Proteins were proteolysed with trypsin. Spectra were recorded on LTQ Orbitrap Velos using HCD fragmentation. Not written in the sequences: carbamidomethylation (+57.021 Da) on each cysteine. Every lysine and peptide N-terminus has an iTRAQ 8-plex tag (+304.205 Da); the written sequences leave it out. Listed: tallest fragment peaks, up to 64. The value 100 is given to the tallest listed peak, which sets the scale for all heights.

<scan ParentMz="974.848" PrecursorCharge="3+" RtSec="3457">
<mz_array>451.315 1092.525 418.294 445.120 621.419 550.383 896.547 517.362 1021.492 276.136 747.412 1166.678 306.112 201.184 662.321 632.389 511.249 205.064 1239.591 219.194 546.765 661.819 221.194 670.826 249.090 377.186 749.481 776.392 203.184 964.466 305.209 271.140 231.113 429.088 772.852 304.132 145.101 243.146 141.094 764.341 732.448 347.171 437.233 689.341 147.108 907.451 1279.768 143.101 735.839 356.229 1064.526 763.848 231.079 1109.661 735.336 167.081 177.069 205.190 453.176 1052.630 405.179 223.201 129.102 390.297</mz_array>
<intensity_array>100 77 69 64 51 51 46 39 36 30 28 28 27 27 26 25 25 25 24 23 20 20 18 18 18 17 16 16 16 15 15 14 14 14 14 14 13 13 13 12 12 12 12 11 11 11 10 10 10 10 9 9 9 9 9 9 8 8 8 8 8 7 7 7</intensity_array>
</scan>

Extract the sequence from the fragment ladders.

Charge 3+ and m/z 974.848 put the neutral mass of the precursor at 2921.522 Da.

Reading from the C-terminal end, the y series starts at water plus a proton (19.018):
y1 451.315: +432.297 = K(+304.21)
y2 550.383: +99.068 = V
y3 621.419: +71.036 = A
y4 749.481: +128.062 = Q
y5 896.547: +147.066 = F
y? 1052.630: +156.083 = a gap consistent with R, or G + V
y? 1109.661: +57.031 = G
y? 1166.678: +57.017 = G
y? 1279.768: +113.090 = L/I
Taking the last y ion from MH+ leaves 1642.76 = an open gap

From a start of one proton (1.007), the b ions read from the N-terminal end:
b1 418.294: +417.287 = L/I with the terminal +304.21
b2 517.362: +99.068 = V
b3 632.389: +115.027 = D
b4 747.412: +115.023 = D
b5 907.451: +160.039 = C(+57.02)
b6 964.466: +57.015 = G
b7 1021.492: +57.026 = G
b8 1092.525: +71.033 = A
b9 1239.591: +147.066 = F

b 1239.591 plus y 1279.768 differs from the neutral mass plus two protons by 404.18 = an open gap

Result: LVDDCGGAF{404.18}LGG{156.083}FQAVK, incomplete where a mass is shown. I and L are not distinguished.

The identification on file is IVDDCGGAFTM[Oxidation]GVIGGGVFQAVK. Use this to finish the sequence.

404.18: TM[Oxidation]GV, 404.173 by calculation
156.083: GV, 156.090 by calculation
Its calculated mass is 2921.524 Da, and the precursor gives 2921.522.

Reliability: near certain
Explained peaks: 451.315 y1, 550.383 y2, 621.419 y3, 749.481 y4, 896.547 y5, 1052.630 y7, 1109.661 y8, 1166.678 y9, 1279.768 y10, 418.294 b1, 517.362 b2, 632.389 b3, 747.412 b4, 907.451 b5, 964.466 b6, 1021.492 b7, 1092.525 b8, 1239.591 b9, 732.448 y4-NH3, 390.297 a1, 1064.526 a8, 177.069 internal M[Oxidation]G-CO, 205.064 internal M[Oxidation]G, 231.079 internal TM[Oxidation]-H2O, 249.090 internal TM[Oxidation], 271.140 internal GGGV, 276.136 internal FQ, 304.132 internal M[Oxidation]GV, 306.112 internal TM[Oxidation]G, 347.171 internal FQA, 377.186 internal GAFT, 405.179 internal TM[Oxidation]GV, 453.176 internal FTM[Oxidation]G, 305.209 cleaved tag